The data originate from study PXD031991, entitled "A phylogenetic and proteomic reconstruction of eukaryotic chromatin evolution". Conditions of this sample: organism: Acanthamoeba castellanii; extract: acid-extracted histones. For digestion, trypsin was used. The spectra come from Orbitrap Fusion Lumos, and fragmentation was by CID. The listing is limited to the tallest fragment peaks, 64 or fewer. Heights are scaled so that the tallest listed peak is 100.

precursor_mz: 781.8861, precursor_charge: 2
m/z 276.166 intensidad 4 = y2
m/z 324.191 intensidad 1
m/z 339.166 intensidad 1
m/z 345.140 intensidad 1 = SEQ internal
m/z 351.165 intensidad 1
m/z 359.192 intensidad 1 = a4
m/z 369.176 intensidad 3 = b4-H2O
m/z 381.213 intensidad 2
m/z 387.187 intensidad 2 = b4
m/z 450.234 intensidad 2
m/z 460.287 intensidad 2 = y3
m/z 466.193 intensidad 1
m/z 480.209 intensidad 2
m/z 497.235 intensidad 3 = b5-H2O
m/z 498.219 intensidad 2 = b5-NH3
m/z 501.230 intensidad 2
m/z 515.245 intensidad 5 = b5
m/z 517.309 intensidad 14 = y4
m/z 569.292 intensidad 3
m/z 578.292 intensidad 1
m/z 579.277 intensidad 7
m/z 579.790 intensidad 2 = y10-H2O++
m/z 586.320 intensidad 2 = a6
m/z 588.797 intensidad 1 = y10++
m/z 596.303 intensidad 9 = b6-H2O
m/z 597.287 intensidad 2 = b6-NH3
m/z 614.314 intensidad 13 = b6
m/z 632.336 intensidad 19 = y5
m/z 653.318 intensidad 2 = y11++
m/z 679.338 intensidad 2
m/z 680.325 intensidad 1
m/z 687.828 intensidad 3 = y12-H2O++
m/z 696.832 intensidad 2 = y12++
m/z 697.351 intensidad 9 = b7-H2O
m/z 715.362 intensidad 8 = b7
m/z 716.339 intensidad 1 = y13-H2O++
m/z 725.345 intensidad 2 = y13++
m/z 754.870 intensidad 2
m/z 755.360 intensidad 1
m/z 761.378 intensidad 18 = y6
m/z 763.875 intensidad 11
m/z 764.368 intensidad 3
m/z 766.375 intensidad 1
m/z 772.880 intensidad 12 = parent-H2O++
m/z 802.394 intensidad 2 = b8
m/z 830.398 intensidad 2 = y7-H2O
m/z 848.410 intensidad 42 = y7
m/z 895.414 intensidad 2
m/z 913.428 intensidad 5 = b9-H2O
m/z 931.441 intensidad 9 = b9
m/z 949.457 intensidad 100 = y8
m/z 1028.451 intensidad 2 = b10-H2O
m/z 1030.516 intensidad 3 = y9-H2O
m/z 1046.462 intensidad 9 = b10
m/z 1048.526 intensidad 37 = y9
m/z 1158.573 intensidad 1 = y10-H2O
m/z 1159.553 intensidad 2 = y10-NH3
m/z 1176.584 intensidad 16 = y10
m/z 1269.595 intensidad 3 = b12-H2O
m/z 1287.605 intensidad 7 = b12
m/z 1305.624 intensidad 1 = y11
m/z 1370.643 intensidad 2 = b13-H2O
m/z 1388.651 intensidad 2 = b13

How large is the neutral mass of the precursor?
Using (m/z − 1.00728) × 2, the mass is 1561.758 Da.

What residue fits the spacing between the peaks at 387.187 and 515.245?
A gap of 128.058 fits glutamine (Q), residue mass 128.059.

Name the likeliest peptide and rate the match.
LGSEQVTSEDGK[Propionyl]TR, fairly high

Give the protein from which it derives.
DNA/RNA-binding protein Alba (albA, A0A060HMU9, Nitrososphaera viennensis), residues 76 to 89.

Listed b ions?
b4, b5, b6, b7, b8, b9, b10, b12 and b13.

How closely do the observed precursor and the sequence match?
The deviation from the calculated m/z of 781.8865 is -0.5 ppm.

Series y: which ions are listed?
y2, y3, y4, y5, y6, y7, y8, y9, y10, y11, y12 and y13.